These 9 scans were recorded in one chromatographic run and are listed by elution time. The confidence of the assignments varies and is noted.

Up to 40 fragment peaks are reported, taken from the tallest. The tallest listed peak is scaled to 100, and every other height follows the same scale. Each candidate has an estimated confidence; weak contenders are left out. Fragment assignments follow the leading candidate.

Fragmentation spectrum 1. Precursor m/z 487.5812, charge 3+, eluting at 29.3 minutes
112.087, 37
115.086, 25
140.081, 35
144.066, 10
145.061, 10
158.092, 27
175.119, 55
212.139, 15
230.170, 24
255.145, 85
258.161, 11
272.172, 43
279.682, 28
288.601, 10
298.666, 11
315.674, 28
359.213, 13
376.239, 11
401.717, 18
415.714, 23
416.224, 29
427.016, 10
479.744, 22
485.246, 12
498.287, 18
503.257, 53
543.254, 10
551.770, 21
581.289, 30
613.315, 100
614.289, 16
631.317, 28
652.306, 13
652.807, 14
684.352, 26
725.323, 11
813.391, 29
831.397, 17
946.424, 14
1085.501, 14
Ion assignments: 112.087 is imm(R-NH3); 145.061 is SG internal; 158.092 is y(1)-NH3; 175.119 is y(1); 230.170 is intact tag; 255.145 is y(2)-NH3; 258.161 is b(2)++; 272.172 is y(2); 315.674 is b(3)++; 359.213 is b(1); 415.714 is b(5)++; 416.224 is y(4); 479.744 is b(6)++; 485.246 is y(5)-H2O; 498.287 is b(2)-NH3; 503.257 is y(5); 543.254 is b(8)-NH3++; 551.770 is b(8)++; 613.315 is b(3)-NH3; 614.289 is y(6)-NH3; 631.317 is y(6); 684.352 is b(4)-NH3; 813.391 is b(5)-NH3; 831.397 is y(8); 946.424 is y(9); 1085.501 is b(8)-NH3
Suggested sequence: [+229.1629]-ERDAEQSGSPR, probability 99%
Formula: C55[13C]4H98N19[15N]O23
Calculated monoisotopic mass: 1459.7218 Da
Protein's organism: Homo sapiens

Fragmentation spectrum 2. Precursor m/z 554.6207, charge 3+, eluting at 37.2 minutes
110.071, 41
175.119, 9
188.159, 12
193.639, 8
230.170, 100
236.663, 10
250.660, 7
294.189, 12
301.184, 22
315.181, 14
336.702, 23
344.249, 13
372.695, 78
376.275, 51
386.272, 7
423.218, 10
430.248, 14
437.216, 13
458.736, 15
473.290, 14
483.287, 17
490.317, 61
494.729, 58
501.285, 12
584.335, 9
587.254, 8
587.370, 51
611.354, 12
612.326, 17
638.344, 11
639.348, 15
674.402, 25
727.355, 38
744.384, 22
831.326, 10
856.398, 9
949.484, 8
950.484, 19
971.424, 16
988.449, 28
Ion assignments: 193.639 is b(1)++; 230.170 is intact tag; 250.660 is b(2)++; 294.189 is y(3)++; 315.181 is b(3)++; 372.695 is b(4)++; 376.275 is y(1); 386.272 is b(1); 437.216 is b(5)++; 473.290 is y(2)-NH3; 483.287 is b(2)-NH3; 490.317 is y(2); 494.729 is b(6)++; 587.370 is y(3); 612.326 is b(3)-NH3; 674.402 is y(4); 727.355 is b(4)-NH3; 744.384 is b(4); 856.398 is b(5)-NH3; 971.424 is b(6)-NH3; 988.449 is b(6)
Suggested sequence: [+229.1629]-RNEDEDSPNK[+229.1629], probability 99%
Formula: C62[13C]8H114N18[15N]2O26
Calculated monoisotopic mass: 1660.8422 Da
Protein's organism: Homo sapiens

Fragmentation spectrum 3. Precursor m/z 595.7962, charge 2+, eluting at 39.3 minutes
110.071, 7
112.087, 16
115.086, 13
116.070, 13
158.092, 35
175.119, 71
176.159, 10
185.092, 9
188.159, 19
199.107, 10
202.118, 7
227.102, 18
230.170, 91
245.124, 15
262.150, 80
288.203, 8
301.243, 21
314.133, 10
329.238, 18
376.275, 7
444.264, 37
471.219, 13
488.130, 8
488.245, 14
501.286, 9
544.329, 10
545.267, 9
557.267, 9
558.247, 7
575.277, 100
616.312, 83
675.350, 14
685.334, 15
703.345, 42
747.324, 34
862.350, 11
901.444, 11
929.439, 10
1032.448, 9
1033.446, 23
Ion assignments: 112.087 is imm(R-NH3); 158.092 is y(1)-NH3; 175.119 is y(1); 185.092 is SP internal; 199.107 is PE-CO internal; 227.102 is PE internal; 230.170 is intact tag; 245.124 is y(2)-NH3; 262.150 is y(2); 301.243 is a(1); 314.133 is SPE internal; 329.238 is b(1); 444.264 is b(2); 471.219 is y(4)-NH3; 488.245 is y(4); 501.286 is b(3); 557.267 is y(5)-H2O; 558.247 is y(5)-NH3; 575.277 is y(5); 616.312 is b(4); 675.350 is a(5); 685.334 is b(5)-H2O; 703.345 is b(5); 747.324 is y(7); 862.350 is y(8); 901.444 is a(7); 929.439 is b(7)
Suggested sequence: [+229.1629]-VDGDSPESR, probability 99%
Formula: C45[13C]4H80N13[15N]O20
Calculated monoisotopic mass: 1189.5778 Da
Protein's organism: Homo sapiens

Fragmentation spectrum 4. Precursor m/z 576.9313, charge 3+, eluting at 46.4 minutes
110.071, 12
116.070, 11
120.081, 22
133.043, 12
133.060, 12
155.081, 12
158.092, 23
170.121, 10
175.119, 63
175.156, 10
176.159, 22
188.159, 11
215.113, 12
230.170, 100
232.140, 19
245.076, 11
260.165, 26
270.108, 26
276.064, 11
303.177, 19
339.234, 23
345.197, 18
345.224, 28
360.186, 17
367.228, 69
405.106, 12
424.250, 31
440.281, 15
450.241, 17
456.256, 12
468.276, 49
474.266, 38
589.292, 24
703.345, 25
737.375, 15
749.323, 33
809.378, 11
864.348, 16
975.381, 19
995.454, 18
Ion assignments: 110.071 is imm(H); 133.043 is imm(C(cam)); 155.081 is PG internal; 158.092 is y(1)-NH3; 175.119 is y(1); 215.113 is y(2)-NH3; 230.170 is intact tag; 232.140 is y(2); 245.076 is DE internal; 270.108 is PGD internal; 276.064 is DC[+57.0215] internal; 339.234 is a(1); 345.224 is y(3); 360.186 is b(5)-H2O++; 367.228 is b(1); 405.106 is C[+57.0215]DE internal; 440.281 is a(2); 456.256 is y(4)-H2O; 468.276 is b(2); 474.266 is y(4); 589.292 is y(5); 737.375 is b(5); 749.323 is y(6); 864.348 is y(7); 975.381 is y(8)-NH3
Suggested sequence: [+229.1629]-HTPGDQDC[+57.0215]DELGR, probability 99%
Formula: C66[13C]4H110N21[15N]O27S
Calculated monoisotopic mass: 1727.7736 Da
Protein's organism: Homo sapiens

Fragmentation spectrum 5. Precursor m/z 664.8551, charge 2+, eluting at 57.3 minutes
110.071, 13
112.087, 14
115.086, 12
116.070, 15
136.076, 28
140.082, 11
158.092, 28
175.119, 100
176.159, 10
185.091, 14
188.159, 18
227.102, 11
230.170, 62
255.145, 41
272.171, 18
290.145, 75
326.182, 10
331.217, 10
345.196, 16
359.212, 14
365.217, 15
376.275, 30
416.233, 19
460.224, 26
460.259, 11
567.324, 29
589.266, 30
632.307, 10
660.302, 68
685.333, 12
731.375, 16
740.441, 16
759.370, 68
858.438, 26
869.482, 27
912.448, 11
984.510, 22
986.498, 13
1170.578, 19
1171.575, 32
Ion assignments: 112.087 is imm(R-NH3); 158.092 is y(1)-NH3; 175.119 is y(1); 230.170 is intact tag; 255.145 is y(2)-NH3; 272.171 is y(2); 326.182 is y(3)-NH3; 345.196 is b(1); 460.224 is b(2); 589.266 is b(3); 632.307 is a(4); 660.302 is b(4); 731.375 is a(5); 740.441 is y(7); 759.370 is b(5); 858.438 is b(6); 869.482 is y(8); 984.510 is y(9); 986.498 is b(7)
Suggested sequence: [+229.1629]-DDEAVVQAPR, probability 99%
Formula: C53[13C]4H94N15[15N]O20
Calculated monoisotopic mass: 1327.6935 Da
Protein's organism: Homo sapiens

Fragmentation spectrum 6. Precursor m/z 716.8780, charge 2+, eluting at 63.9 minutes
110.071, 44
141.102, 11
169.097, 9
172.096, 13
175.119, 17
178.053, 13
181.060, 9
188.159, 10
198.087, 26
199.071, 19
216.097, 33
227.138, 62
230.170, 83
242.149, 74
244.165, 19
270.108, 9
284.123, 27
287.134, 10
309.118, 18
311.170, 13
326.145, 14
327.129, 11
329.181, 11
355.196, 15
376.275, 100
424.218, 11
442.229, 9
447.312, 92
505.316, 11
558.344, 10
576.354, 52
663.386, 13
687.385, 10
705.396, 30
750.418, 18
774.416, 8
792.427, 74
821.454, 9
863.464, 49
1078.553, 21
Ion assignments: 198.087 is QS-H2O internal; 216.097 is QS internal; 227.138 is b(2); 230.170 is intact tag; 242.149 is LQ internal; 287.134 is SQA internal; 311.170 is LQS-H2O internal; 329.181 is LQS internal; 355.196 is b(3); 376.275 is y(1); 424.218 is b(4)-H2O; 442.229 is b(4); 447.312 is y(2); 558.344 is y(3)-H2O; 576.354 is y(3); 687.385 is y(4)-H2O; 705.396 is y(4); 774.416 is y(5)-H2O; 792.427 is y(5); 863.464 is y(6); 1078.553 is y(8)
Suggested sequence: [+42.0106]-ALQSQASEEAK[+229.1629], probability 99%
Formula: C57[13C]4H102N15[15N]O23
Calculated monoisotopic mass: 1431.7408 Da
Protein's organism: Homo sapiens

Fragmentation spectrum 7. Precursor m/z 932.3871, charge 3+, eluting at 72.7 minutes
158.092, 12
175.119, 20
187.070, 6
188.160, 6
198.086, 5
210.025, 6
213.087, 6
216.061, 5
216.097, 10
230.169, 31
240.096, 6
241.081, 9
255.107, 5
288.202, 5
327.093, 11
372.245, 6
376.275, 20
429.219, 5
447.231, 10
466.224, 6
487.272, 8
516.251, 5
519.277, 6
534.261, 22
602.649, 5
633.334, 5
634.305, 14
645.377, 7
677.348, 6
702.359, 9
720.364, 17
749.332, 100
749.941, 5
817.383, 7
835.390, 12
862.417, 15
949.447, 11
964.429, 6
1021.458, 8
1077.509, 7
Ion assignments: 158.092 is y(1)-NH3; 175.119 is y(1); 187.070 is EG internal; 198.086 is SQ-H2O internal; 216.097 is SQ internal; 230.169 is intact tag; 429.219 is y(4)-H2O; 447.231 is y(4); 516.251 is y(5)-H2O; 519.277 is b(3); 534.261 is y(5); 633.334 is y(6); 634.305 is b(4); 702.359 is y(7)-H2O; 720.364 is y(7); 749.332 is b(5); 817.383 is y(8)-H2O; 835.390 is y(8); 862.417 is b(6); 949.447 is b(7); 964.429 is y(9); 1021.458 is y(10); 1077.509 is b(8)
Suggested sequence: [+229.1629]-GTMDDISQEEGS[+79.9663]SQGEDSVSGSQR, probability 50%; else [+229.1629]-GTMDDISQEEGSS[+79.9663]QGEDSVSGSQR, probability 45%
Protein's organism: Homo sapiens

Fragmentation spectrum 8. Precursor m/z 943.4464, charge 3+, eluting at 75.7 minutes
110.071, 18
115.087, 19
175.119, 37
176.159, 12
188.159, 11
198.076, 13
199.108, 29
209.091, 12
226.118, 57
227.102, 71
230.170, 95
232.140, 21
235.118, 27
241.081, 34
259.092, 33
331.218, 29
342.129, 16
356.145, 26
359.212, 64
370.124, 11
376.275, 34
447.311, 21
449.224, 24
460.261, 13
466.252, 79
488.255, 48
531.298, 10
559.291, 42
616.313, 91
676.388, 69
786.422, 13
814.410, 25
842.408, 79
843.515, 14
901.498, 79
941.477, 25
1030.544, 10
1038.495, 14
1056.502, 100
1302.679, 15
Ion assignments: 110.071 is imm(H); 175.119 is y(1); 199.108 is PE-CO internal; 209.091 is PE-H2O internal; 226.118 is PQ internal; 227.102 is PE internal; 230.170 is intact tag; 232.140 is y(2); 235.118 is PH internal; 241.081 is EE-H2O internal; 259.092 is EE internal; 331.218 is a(1); 342.129 is DPE internal; 356.145 is PEE internal; 359.212 is b(1); 449.224 is y(4)-NH3; 460.261 is a(2); 466.252 is y(4); 488.255 is b(2); 531.298 is a(3); 559.291 is b(3); 616.313 is b(4); 676.388 is y(6); 814.410 is a(6); 842.408 is b(6); 901.498 is y(8); 941.477 is b(7); 1030.544 is y(9); 1038.495 is b(8)-H2O; 1056.502 is b(8)
Suggested sequence: [+229.1629]-EEAGPEVDPEEEEEEPQPLPHGR, probability 90%
Formula: C117[13C]4H183N30[15N]O47
Calculated monoisotopic mass: 2827.2987 Da
Protein's organism: Homo sapiens

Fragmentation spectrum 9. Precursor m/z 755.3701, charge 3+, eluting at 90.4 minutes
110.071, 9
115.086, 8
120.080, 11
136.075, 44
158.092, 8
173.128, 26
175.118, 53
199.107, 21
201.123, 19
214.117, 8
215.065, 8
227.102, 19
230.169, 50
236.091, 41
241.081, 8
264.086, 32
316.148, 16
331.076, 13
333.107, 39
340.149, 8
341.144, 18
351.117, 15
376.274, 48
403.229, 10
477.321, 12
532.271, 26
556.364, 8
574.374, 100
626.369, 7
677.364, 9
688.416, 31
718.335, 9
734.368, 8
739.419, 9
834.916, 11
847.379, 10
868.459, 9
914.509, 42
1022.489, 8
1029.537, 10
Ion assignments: 158.092 is y(1)-NH3; 175.118 is y(1); 230.169 is intact tag; 403.229 is y(3); 532.271 is y(4); 626.369 is b(4)-CH4SO; 718.335 is y(6); 847.379 is y(7)
Suggested sequence: [+229.1629]-M[+15.9949]LAEREEALEEADELDR, probability 90%
Formula: C90[13C]4H155N24[15N]O37S
Calculated monoisotopic mass: 2263.0841 Da
Protein's organism: Homo sapiens

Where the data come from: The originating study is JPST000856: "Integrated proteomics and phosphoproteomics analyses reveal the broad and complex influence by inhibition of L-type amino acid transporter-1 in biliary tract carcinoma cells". This one is from Homo sapiens. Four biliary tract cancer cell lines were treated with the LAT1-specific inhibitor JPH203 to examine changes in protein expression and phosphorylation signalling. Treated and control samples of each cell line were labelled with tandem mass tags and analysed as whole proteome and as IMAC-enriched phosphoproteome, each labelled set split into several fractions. The sample: strain: KKU-213; material: biliary tract cancer cells; extract: whole proteome. The peptides result from digestion with trypsin. Acquisition instrument: Q Exactive.